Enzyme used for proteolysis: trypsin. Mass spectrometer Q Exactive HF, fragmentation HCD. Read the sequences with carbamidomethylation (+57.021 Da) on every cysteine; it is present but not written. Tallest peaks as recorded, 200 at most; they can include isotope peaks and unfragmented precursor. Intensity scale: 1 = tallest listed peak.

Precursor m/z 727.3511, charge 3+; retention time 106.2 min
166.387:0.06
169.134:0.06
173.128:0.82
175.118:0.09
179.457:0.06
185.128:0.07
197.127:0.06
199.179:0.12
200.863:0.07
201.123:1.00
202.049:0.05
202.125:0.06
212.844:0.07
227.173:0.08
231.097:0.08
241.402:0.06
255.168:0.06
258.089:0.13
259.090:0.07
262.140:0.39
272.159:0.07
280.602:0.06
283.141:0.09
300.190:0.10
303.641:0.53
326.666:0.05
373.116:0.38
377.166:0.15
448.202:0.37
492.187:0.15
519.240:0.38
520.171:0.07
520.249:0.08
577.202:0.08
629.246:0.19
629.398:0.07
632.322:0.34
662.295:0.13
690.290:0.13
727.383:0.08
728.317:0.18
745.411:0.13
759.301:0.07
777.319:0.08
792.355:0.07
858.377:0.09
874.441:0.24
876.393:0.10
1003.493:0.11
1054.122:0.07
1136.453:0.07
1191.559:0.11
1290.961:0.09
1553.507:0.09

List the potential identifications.
#1 TVVPCDFGLSTEEILAADDK (high)

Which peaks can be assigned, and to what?
internal VP-CO = 169.134, a2 = 173.128, internal LA = 185.128, internal VP = 197.127, internal IL-CO = 199.179, b2 = 201.123, b2 M+1 = 202.125, internal IL = 227.173, internal TE = 231.097, internal PC = 258.089, internal EE = 259.090, y2 = 262.140, b3 = 300.190, internal PCD = 373.116, y3 = 377.166, y4 = 448.202, y5 = 519.240, internal PCDFG = 577.202, y6 = 632.322, internal PCDFGL = 690.290, y7 = 745.411, b8-H2O = 858.377, y8 = 874.441, b8 = 876.393, y9 = 1003.493, y11 = 1191.559

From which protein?
Protein KRI1 homolog (KRI1, Q8N9T8, Homo sapiens), residues 527 to 546.

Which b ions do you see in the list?
b2, b3 and b8.